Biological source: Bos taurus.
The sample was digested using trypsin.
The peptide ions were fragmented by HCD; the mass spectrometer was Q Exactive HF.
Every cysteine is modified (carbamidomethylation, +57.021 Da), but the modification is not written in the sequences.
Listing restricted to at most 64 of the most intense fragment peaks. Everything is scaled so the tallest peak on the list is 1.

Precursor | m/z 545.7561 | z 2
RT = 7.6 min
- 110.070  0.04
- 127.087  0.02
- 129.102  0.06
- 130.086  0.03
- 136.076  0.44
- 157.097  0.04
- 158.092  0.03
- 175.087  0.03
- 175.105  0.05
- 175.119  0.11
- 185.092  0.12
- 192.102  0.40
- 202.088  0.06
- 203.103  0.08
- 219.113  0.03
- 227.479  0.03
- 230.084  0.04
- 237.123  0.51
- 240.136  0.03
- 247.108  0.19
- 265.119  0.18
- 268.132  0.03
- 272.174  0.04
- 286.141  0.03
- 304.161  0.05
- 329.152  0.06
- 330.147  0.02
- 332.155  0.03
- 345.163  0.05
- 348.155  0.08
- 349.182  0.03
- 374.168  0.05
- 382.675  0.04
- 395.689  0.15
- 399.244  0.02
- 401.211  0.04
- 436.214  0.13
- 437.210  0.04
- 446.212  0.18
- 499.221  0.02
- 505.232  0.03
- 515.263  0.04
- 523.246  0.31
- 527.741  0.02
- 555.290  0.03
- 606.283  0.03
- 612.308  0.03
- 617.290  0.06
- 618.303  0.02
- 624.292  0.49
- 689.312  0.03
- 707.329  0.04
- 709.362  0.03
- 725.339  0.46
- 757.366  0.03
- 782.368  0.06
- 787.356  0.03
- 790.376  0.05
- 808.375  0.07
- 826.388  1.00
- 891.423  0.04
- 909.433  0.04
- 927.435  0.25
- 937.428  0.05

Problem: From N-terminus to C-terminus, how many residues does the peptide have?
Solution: A total of 10 residues.

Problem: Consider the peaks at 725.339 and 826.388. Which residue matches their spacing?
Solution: Here the gap is 101.049, a match for threonine (T) with its residue mass of 101.048.

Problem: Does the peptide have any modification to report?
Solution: No reportable modification.

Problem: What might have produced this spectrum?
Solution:
- YTTTTSSSSR 99%

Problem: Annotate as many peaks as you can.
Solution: 136.076 imm. Y, 158.092 y1-NH3, 175.119 y1, 185.092 int(TT-H2O), 203.103 int(TT), 237.123 a2, 247.108 b2-H2O, 265.119 b2, 332.155 y3-NH3, 348.155 b3-H2O, 349.182 y3, 436.214 y4, 505.232 y5-H2O, 523.246 y5, 606.283 y6-H2O, 624.292 y6, 707.329 y7-H2O, 725.339 y7, 808.375 y8-H2O, 826.388 y8, 909.433 y9-H2O, 927.435 y9

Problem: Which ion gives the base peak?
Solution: The m/z 826.388 peak is y8, meaning the last 8 residues (TTTSSSSR), charge 1+.

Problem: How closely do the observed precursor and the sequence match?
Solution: From the calculated m/z, 545.7542, an error of +3.5 ppm follows.

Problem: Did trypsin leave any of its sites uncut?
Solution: No site was missed.